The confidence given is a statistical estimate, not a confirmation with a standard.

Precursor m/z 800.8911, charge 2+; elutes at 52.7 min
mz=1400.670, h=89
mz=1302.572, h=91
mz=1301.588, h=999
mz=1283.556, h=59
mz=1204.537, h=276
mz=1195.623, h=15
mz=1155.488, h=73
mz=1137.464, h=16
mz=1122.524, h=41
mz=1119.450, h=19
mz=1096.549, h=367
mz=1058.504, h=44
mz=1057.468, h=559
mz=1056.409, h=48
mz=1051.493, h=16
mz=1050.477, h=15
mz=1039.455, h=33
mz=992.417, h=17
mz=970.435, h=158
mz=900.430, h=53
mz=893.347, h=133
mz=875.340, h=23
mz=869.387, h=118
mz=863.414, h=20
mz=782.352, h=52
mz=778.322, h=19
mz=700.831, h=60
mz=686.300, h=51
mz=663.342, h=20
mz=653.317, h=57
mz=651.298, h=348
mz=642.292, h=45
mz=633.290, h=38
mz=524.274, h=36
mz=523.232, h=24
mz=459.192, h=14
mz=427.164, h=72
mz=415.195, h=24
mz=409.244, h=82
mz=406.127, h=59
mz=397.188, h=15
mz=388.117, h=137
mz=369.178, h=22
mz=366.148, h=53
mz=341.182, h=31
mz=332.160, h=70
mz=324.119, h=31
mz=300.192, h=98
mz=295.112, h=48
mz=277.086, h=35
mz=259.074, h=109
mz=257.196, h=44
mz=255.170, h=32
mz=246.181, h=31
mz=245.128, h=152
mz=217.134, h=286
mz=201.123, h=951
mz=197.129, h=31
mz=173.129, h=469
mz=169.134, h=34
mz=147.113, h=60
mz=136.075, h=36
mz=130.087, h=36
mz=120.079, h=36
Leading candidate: TVVPFSTSEEDYVK
Reliability: confident, 99%
Mods: none; Elemental formula: C72H109N15O26; Precursor mass error: +0.5 ppm; Share of listed intensity explained: 72%; Bond coverage: 12 of 13; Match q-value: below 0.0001; Protein: ATP-dependent DNA helicase II subunit 2 (SMACR_00164, A0A8S8ZHS4); Order not shown by the fragments: T1-V2
Fragment matches: 120.08: F immonium, 130.09: y1-NH3, 136.08: Y immonium, 147.11: y1, 169.13: internal VP-CO, 173.13: a2, 197.13: internal VP, 201.12: b2, 217.13: internal PF-CO, 245.13: internal PF, 246.18: y2, 300.19: b3, 332.16: internal PFS, 409.24: y3, 524.27: y4, 642.29: y11-H2O++, 651.30: y11++, 653.32: y5, 700.83: y12++, 782.35: y6, 869.39: y7, 970.44: y8, 1039.46: y9-H2O, 1057.47: y9, 1204.54: y10, 1301.59: y11

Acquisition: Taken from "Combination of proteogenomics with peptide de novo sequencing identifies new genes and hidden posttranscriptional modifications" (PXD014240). This sample is of Sordaria macrospora origin. Recorded for this sample: strain: R19027 (wild type); genotype: wild type; genome: PRJNA391581; material: mycelium; time: 7 days; medium: BMM liquid medium; method: trypsin digestion, pH 8. The proteins had been digested by trypsin.